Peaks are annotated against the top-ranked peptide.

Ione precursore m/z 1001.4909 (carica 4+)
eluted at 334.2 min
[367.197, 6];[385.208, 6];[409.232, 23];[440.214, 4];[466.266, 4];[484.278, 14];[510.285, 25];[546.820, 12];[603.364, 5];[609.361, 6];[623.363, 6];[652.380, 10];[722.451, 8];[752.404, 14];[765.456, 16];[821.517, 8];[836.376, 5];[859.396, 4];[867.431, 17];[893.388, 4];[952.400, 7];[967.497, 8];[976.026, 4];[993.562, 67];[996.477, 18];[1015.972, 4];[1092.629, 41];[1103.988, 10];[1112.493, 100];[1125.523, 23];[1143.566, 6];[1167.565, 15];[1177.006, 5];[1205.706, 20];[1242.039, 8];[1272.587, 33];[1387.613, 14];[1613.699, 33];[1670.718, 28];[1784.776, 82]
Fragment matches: 409.232: y(3), 510.285: y(4), 623.363: y(5), 752.404: y(6), 867.431: y(7), 996.477: y(8), 1125.523: y(9), 1272.587: y(10), 1387.613: y(11), 1613.699: y(13), 1670.718: y(14), 1784.776: y(16), 1112.493: y(20)^2+, 1177.006: y(21)^2+, 385.208: b(4), 484.278: b(5), 765.456: b(8), 993.562: b(10), 1092.629: b(11), 1205.706: b(12), 1103.988: y(20)-NH3^2+, 367.197: b(4)-H2O, 466.266: b(5)-H2O, 440.214: internal-PDVQ, 609.361: internal-PAILDV
Candidates:
* SPTVVPAILDVLVAM[Oxidation]GAEPDVQGGGPEDFEEDELTPHR - 99%
Modified residues: oxidation on M15
Error: +3.5 ppm
Explained intensity: 85%
Cleavages seen: 20 of 37
Source protein: HEAT repeat-containing protein (BN1205_024070, B9PGR6)
Species: Toxoplasma gondii
Neutral mass: 4001.934 Da
Stretches of unproven order: S1-V4, P6-I8, L9-D10, V13-A17, P19-Q22, P26-E27, P36-R38

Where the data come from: The study covers Homo sapiens and Toxoplasma gondii RH. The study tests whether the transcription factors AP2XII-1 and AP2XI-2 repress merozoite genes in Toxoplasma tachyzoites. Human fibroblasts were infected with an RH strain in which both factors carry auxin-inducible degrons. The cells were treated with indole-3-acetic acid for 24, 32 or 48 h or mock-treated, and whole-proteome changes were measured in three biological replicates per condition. Sample details: strain: RH AP2XII-1 mAID / AP2XI-2 mAID; material: infected human foreskin fibroblast cells; genotype: AP2XII-1 and AP2XI-2 conditional double knockdown (auxin-inducible degron); treatment: indole-3-acetic acid (AP2 depletion); time: 48 h; medium: DMEM with 10% fetal bovine serum. Proteins were digested with trypsin. Acquisition was done on Q Exactive HF.